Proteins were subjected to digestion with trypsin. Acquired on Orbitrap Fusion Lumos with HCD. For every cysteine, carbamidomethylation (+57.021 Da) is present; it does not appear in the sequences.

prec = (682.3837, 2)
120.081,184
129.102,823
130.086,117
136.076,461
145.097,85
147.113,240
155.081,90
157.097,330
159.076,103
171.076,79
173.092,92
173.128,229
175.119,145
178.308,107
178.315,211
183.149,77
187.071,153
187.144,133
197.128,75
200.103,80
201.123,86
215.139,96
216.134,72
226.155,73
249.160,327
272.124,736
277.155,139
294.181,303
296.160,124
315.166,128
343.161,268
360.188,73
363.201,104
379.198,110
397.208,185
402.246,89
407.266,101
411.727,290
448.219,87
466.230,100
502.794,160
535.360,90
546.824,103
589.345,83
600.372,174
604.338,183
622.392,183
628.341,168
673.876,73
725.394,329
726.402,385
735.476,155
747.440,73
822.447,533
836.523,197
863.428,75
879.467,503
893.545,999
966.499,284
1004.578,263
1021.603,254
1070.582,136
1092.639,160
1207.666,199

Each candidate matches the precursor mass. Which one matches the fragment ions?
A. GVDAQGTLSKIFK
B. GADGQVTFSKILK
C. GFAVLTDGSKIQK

GVDAQGTLSKIFK, choice A. Per candidate, the matched b and y ions number 17 for A, 3 for B and 2 for C.

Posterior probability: 99%
Interpreted peaks: 120.081 imm. F, 129.102 a2, 130.086 y1-NH3, 147.113 y1, 157.097 b2, 159.076 internal GT, 173.128 internal LS-CO, 187.071 internal DA, 187.144 internal TL-CO, 197.128 internal TL-H2O, 200.103 internal AQ, 201.123 internal LS, 215.139 internal TL, 216.134 internal SK, 272.124 b3, 277.155 y2-NH3, 294.181 y2, 315.166 a4, 343.161 b4, 407.266 y3, 502.794 y9-NH3(2+), 535.360 y4, 546.824 y10(2+), 604.338 y11(2+), 622.392 y5, 673.876 prec-NH3(2+), 735.476 y6, 836.523 y7, 893.545 y8, 1004.578 y9-NH3, 1021.603 y9, 1070.582 b11, 1092.639 y10, 1207.666 y11